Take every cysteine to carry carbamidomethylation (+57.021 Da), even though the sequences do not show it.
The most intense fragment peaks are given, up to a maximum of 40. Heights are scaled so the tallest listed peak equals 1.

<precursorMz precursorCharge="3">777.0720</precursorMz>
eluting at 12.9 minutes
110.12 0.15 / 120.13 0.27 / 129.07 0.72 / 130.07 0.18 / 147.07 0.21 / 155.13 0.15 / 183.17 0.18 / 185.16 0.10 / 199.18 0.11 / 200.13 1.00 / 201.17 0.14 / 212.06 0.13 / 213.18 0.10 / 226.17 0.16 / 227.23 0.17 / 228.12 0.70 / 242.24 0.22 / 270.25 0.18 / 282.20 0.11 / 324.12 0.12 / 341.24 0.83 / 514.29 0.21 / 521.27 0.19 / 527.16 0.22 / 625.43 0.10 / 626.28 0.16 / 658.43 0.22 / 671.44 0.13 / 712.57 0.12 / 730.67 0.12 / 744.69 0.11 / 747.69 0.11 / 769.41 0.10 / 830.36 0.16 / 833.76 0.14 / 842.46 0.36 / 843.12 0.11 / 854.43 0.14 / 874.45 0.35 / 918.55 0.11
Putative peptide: NLILKPGGSLDGMDM(ox)LHNFLK (confidence 75%); else NLILKPGGSLDGM(ox)DMLHNFLK (confidence 10%)
Too few site-determining ions to place the modification firmly.
Annotated peaks for the first candidate: a2 at 200.13, b3 at 341.24, y1-H2O at 129.07, b2 at 228.12, y16²⁺ at 874.45, imm F at 120.13, y2-H2O at 242.24, y5 at 658.43, y1 at 147.07, y4 at 521.27, y17³⁺ at 626.28, imm H at 110.12, y7 at 918.55

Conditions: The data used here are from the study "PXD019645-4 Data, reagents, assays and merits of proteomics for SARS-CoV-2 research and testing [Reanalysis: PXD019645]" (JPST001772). Cell lysates digested, fractionated, analysed by LC-MS/MS on an Orbitrap Fusion Lumos. Enzyme used for proteolysis: trypsin. Which instrument? Orbitrap Fusion Lumos. Fragment m/z values are accurate only to about 0.5.